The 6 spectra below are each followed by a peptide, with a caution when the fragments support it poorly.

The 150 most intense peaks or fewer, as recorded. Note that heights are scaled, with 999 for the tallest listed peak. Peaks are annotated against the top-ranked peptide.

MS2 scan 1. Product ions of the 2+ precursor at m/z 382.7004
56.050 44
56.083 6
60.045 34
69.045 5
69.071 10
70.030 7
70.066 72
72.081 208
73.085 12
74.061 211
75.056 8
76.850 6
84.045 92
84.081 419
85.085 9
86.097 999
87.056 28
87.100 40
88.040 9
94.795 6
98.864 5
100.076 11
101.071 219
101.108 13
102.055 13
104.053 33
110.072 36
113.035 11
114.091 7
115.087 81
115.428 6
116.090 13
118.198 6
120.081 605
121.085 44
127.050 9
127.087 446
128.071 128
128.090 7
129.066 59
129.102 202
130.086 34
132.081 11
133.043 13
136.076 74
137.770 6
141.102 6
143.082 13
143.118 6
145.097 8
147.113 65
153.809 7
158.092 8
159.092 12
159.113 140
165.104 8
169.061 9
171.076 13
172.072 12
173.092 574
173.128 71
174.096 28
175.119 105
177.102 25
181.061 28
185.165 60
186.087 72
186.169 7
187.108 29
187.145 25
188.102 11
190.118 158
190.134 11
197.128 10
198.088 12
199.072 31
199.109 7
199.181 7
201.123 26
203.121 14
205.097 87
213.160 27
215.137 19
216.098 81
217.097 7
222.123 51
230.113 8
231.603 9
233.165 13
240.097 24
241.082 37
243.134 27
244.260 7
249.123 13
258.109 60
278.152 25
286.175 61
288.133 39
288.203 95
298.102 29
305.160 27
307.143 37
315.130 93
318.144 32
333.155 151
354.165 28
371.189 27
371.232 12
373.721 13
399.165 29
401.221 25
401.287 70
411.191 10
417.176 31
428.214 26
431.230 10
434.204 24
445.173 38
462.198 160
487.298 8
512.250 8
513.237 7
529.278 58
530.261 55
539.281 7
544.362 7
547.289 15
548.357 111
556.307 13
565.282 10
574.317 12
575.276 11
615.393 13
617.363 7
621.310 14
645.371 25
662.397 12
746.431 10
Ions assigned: no ion series assigned
Peptide: unknown

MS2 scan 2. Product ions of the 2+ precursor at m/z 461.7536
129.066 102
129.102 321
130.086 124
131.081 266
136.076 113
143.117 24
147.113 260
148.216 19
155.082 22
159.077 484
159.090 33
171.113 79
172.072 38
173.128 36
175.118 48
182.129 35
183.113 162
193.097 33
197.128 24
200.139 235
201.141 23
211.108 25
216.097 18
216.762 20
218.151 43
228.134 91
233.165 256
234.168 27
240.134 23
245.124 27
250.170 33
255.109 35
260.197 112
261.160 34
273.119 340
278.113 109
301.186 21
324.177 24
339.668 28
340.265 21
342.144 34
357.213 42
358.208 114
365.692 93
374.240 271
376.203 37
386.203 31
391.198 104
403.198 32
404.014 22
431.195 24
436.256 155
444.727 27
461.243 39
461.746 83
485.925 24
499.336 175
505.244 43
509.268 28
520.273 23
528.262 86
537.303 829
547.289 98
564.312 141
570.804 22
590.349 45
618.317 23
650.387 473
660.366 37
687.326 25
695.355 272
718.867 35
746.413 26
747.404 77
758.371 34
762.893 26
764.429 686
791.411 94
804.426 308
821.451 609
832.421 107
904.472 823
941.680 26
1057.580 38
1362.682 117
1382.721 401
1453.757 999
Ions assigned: 147.113 = y1; 260.197 = y2; 374.240 = y3; 537.303 = y4; 650.387 = y5; 764.429 = y6; 821.451 = y7; 159.077 = b2; 273.119 = b3; 386.203 = b4; 129.102 = y1-H2O; 130.086 = y1-NH3; 357.213 = y3-NH3; 520.273 = y4-NH3; 747.404 = y6-NH3; 804.426 = y7-NH3; 255.109 = b3-H2O; 131.081 = a2; 245.124 = a3; 358.208 = a4; 172.072 = internal GN; 200.139 = internal NI-CO; 228.134 = internal NI; 278.113 = internal YN; 391.198 = internal NIY; 505.244 = internal NIYN; 136.076 = Y immonium; 201.141 = internal NI-CO isotope
Peptide: TGNIYNLK
Confidence in the match: 99%
Other candidates: none in contention
Calculated mass: 921.4920 Da
Bond coverage: 7 of 7

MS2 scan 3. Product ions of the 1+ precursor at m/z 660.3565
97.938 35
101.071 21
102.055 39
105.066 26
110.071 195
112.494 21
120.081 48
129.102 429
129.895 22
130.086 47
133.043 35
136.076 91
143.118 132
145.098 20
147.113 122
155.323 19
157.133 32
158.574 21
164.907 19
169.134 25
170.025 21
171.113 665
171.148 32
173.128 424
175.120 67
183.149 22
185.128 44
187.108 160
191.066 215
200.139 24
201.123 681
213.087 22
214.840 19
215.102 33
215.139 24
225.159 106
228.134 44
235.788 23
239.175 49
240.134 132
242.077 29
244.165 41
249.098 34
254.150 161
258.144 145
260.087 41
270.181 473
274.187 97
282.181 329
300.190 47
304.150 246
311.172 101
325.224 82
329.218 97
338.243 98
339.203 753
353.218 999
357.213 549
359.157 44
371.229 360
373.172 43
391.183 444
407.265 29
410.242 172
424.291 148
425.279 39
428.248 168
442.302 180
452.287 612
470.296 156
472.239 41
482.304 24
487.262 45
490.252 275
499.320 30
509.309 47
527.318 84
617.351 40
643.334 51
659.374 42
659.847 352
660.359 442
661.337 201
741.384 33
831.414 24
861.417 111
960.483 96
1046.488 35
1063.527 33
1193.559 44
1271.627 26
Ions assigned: 191.066 = y2; 304.150 = y3; 391.183 = y4; 490.252 = y5; 171.113 = b2; 270.181 = b3; 357.213 = b4; 470.296 = b5; 527.318 = b6; 373.172 = y4-H2O; 472.239 = y5-H2O; 339.203 = b4-H2O; 452.287 = b5-H2O; 509.309 = b6-H2O; 143.118 = a2; 329.218 = a4; 442.302 = a5; 643.334 = precursor-NH3; 660.359 = precursor; 173.128 = internal SL-CO; 187.108 = internal VS; 201.123 = internal SL; 240.134 = internal SLG-H2O; 258.144 = internal SLG; 282.181 = internal VSL-H2O; 300.190 = internal VSL
Peptide: AVVSLGD
Confidence in the match: 90%
Other candidates: none in contention
Calculated mass: 659.3490 Da
Bond coverage: 5 of 6

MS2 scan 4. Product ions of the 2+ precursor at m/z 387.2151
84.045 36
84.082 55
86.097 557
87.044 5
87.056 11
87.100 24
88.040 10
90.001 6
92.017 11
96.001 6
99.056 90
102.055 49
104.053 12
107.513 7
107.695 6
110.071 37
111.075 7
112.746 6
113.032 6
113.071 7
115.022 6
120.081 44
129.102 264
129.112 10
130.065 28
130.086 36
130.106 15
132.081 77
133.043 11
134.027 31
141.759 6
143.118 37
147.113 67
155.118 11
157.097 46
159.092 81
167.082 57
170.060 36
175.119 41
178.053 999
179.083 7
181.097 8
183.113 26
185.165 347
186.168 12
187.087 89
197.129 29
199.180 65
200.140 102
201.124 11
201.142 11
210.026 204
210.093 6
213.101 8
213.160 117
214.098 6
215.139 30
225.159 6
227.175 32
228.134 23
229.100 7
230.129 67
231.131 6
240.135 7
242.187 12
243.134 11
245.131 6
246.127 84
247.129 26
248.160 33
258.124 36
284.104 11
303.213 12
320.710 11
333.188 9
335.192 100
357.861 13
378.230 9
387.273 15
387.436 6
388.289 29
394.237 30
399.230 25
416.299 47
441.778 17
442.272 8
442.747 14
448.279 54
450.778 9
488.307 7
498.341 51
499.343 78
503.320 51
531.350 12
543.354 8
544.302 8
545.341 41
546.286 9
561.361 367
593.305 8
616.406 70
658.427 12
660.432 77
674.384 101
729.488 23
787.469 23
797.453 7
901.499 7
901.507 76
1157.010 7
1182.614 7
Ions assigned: no ion series assigned
Peptide: none found

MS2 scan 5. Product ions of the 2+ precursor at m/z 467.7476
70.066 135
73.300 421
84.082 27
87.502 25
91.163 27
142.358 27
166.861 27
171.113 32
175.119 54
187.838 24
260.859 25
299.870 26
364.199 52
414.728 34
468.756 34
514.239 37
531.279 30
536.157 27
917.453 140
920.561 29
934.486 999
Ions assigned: no ion series assigned
Peptide: no confident match

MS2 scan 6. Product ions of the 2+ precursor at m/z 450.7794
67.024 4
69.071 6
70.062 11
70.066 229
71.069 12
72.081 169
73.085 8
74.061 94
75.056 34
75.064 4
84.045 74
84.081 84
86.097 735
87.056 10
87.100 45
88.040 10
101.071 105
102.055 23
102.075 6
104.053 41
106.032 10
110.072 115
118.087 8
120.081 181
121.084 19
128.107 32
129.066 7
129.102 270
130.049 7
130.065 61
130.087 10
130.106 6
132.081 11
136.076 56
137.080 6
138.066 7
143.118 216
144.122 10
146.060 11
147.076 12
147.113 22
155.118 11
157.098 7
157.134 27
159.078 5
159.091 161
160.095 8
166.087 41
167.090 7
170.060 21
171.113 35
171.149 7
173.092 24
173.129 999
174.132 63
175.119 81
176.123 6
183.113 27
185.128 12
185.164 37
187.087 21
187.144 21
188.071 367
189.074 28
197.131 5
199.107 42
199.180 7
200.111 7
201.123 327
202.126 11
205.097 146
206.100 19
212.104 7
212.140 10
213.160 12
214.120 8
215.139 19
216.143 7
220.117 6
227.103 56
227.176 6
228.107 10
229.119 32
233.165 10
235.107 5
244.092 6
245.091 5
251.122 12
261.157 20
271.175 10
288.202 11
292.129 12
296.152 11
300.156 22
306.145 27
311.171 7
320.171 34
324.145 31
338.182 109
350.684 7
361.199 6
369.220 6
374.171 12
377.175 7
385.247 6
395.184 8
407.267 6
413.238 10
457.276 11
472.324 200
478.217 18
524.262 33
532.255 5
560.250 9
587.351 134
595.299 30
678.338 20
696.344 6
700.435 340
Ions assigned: no ion series assigned
Peptide: not identified

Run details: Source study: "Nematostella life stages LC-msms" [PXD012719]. The sample is from Nematostella vectensis. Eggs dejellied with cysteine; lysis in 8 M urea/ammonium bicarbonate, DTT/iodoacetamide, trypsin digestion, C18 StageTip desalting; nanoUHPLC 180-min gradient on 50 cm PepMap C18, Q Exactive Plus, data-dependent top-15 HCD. Proteins were cut into peptides with trypsin. Peaks come from MaxQuant's processed lists, in which most multiply charged fragments are given as 1+.